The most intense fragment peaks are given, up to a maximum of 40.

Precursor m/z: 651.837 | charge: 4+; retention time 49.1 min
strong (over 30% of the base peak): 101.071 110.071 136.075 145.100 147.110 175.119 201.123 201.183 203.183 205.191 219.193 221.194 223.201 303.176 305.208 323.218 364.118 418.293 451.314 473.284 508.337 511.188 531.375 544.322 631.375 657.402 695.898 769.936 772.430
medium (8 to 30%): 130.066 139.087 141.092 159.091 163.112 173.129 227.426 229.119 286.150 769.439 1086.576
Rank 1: TDM(+15.99)FQTVDLFEGK(+304.21)DLAAVQR
Assignment confidence: 0.99
Could also be: -
Modifications: oxidation on M3 and an iTRAQ 8-plex tag on K13
Monoisotopic mass: 2603.3208 Da
Ions assigned:
| m/z | ion |
|---|---|
| 101.071 | imm Q |
| 175.119 | y1 |
| 286.150 | y2-NH3 |
| 303.176 | y2 |
| 364.118 | b3 |
| 473.284 | y4 |
| 511.188 | b4 |
| 544.322 | y5 |
| 631.375 | y9++ |
| 657.402 | y6 |
| 695.898 | y10++ |
| 769.439 | y11++ |
| 769.936 | y11++ isotope |
| 772.430 | y7 |

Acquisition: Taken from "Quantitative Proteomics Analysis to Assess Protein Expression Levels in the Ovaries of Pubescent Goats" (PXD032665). The sample analysed here came from Capra hircus. The protease used was trypsin. The instrument used was Q Exactive HF.